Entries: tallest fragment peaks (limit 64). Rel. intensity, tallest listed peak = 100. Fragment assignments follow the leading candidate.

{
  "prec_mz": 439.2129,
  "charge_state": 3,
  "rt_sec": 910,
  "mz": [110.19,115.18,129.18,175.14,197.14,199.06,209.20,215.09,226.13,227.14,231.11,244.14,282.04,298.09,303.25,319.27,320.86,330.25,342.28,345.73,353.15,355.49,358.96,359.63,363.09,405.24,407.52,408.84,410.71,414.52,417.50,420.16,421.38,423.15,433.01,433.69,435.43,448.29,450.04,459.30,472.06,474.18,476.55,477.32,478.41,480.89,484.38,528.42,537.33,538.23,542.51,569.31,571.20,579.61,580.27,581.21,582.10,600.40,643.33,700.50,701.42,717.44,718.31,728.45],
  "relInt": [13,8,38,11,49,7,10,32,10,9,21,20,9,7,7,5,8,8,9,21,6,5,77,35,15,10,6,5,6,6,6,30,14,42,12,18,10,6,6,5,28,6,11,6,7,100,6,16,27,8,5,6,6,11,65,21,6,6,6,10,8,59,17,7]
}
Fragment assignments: {"y1 +R": 175.14, "y3 +GM": 363.09, "y4 +G": 420.16, "y5 +C[Carbamidomethyl]": 580.27, "y6 +H": 717.44, "y6++": 359.63, "y7++ +K": 423.15, "y8++ +D": 480.89, "y9++ +I": 537.33, "a2": 215.09, "imm(H)": 110.19, "y5 iso1": 581.21, "y6 iso1": 718.31}
Proposed peptide: ELIDKHC[Carbamidomethyl]GGMR
P(correct): 99%
PTMs: carbamidomethylation on C7
Formula: C53H90N18O17S2
Theoretical neutral mass: 1314.6173 Da
Error: -0.3 ppm
Explained intensity: 44%
Cleavages seen: 8 of 10
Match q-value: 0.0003
Source protein: NADH-quinone oxidoreductase subunit F (nuoF, A0AAX3WMA2)
Residues: 264-274
Order not fixed by the main ion series: E1-L2, G9-M10

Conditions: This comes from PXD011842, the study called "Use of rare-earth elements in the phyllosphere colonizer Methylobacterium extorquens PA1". This one is from Methylorubrum extorquens PA1. Sample conditions: strain: PA1; material: bacterial cells; setting: in planta (Arabidopsis thaliana phyllosphere). The sample was digested using trypsin. The instrument in this experiment was Orbitrap Fusion; ions were fragmented by HCD. Fragment m/z values are accurate only to about 0.5.